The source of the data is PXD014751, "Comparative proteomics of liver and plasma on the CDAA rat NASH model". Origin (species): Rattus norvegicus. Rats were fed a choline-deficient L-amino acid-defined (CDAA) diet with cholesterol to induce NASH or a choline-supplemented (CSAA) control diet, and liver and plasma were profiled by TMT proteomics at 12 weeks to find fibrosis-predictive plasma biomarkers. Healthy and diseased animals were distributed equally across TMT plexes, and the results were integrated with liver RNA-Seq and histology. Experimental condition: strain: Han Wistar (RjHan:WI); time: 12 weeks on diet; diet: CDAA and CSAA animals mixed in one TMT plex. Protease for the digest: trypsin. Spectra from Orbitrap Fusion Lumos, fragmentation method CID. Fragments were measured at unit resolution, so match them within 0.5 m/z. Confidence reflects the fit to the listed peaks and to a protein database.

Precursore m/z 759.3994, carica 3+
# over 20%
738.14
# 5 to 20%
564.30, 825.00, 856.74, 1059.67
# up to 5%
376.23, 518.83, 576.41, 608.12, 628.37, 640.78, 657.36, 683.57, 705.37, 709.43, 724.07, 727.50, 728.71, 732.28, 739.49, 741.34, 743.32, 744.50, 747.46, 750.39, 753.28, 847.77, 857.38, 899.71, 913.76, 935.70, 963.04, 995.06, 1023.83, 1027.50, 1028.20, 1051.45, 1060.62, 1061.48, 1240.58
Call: (+229.16)-LTFM(+15.99)EEEDK(+229.16)DLYIR
Estimated probability: 0.99
Could also be: n/a
Modifications: a TMT 6/10/11-plex tag on the N-terminus, oxidation on M4 and a TMT 6/10/11-plex tag on K9; Formula: C96[13C]8H164N20[15N]2O32S; Calculated mass: 2275.1812 Da; Precursor error: -2.1 ppm; Bond coverage: 4 of 13; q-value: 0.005; Order not fixed by the main ion series: L1-M4, E5-D8, K9-D10, L11-I13
Peak annotations: {"738.14": "b4", "856.74": "b10++", "564.30": "y4", "518.83": "y6++", "1051.45": "b13++"}